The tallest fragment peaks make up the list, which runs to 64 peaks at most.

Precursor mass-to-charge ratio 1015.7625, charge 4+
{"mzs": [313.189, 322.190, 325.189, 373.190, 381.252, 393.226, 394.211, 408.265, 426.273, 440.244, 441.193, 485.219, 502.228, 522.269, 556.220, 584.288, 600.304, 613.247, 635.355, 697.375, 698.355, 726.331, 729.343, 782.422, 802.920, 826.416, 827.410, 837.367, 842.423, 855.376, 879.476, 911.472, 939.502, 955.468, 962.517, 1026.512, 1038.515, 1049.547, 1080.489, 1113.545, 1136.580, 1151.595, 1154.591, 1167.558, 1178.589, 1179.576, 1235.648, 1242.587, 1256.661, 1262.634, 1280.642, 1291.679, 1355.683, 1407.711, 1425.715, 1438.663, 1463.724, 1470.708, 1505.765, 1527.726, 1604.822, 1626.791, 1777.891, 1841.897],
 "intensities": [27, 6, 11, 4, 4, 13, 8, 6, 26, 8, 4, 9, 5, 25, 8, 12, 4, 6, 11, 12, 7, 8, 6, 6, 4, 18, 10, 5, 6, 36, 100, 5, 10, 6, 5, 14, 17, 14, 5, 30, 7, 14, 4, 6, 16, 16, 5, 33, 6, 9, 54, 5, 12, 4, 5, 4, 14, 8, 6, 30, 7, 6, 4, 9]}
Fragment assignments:
- y_7, 879.476
- b_12, 1280.642
- y_10, 1242.587
- y_13, 1527.726
- y_9, 1113.545
- b_3, 313.189
- b_4, 426.273
- y_4, 522.269
- b_10, 1038.515
- y_10-CH4SO, 1178.589
- y_8, 1026.512
- b_11, 1151.595
- y_9-CH4SO, 1049.547
- y_13-CH4SO, 1463.724
- y_3, 393.226
- int(PQVC(+57.02)VI), 697.375
- y_11, 1355.683
- int(PQVC(+57.02)V), 584.288
- int(PQV), 325.189
- y_5, 635.355
- b_12-H2O, 1262.634
- y_17, 1841.897
- int(PQVC(+57.02)), 485.219
- y_7 2+, 440.244
- y_12, 1470.708
- b_15, 1604.822
- int(PVDEDG), 613.247
- b_14, 1505.765
- y_14, 1626.791
- y_2, 322.190
- b_4-H2O, 408.265
- y_6, 782.422
- y_8-CH4SO, 962.517
- y_11-CH4SO, 1291.679
- y_17-CH4SO, 1777.891
- int(C(+57.02)VI), 373.190
Interpretation: QALIPVDEDGLEPQVC(+57.02)VIELGGTVGDIESM(+15.99)PFIEAFR [high]
Mods: carbamidomethylation on C16 and oxidation on M30
Calculated monoisotopic mass: 4058.9857 Da
Mass error: +8.7 ppm
Matched intensity: 73%
Bond coverage: 21 of 36
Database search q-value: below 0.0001
Source protein: CTP synthase 1 (CTPS1, P17812)
Position in protein: 128-164
Measured neutral mass: 4059.021 Da
Order not shown by the fragments: Q1-L3, P5-G10, P13-Q14, C16-L20, G21-T23, F36-R37

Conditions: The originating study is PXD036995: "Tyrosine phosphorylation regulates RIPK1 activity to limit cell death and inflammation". The analysed material came from Homo sapiens. Sample conditions: strain: HEK293T; material: cells; genotype: overexpression of Flag-tagged human RIPK1; treatment: anti-Flag pull-down of Flag-RIPK1; extract: anti-Flag immunoprecipitate, in-gel tryptic digest. Proteins were proteolysed with trypsin. Fragmentation by HCD; spectra measured on Orbitrap Fusion.